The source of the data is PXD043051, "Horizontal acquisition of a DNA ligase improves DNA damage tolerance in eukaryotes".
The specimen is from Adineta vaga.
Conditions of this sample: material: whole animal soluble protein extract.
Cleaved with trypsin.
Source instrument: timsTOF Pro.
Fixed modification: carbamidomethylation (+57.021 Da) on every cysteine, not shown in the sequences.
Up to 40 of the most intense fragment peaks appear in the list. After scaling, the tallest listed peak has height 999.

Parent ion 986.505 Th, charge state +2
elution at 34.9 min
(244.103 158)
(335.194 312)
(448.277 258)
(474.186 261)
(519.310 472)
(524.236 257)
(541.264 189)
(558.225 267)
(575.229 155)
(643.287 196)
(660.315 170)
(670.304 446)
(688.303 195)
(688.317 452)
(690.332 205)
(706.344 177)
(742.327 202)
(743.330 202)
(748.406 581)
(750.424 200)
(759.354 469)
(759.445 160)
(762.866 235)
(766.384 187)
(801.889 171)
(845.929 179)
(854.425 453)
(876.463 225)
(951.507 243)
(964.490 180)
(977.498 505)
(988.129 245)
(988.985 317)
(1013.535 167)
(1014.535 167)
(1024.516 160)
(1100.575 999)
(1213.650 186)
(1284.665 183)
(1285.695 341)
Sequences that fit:
1. TENETLALSHQTQALSTK | 0.99
Modified residues: none
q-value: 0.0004
Stretches of unproven order: T1-E4, T12-Q13, S16-K18
Peak annotations: {"y3": 335.194, "y4": 448.277, "y5": 519.310, "y7": 748.406, "y8": 876.463, "y9": 1013.535, "y10": 1100.575, "y11": 1213.650, "b4": 474.186, "b5": 575.229, "b6": 688.317, "b7": 759.354, "b14++": 762.866, "b6-H2O": 670.304, "b7-NH3": 742.327, "b8-H2O": 854.425, "a6": 660.315, "precursor-H2O++": 977.498, "y9 iso1": 1014.535}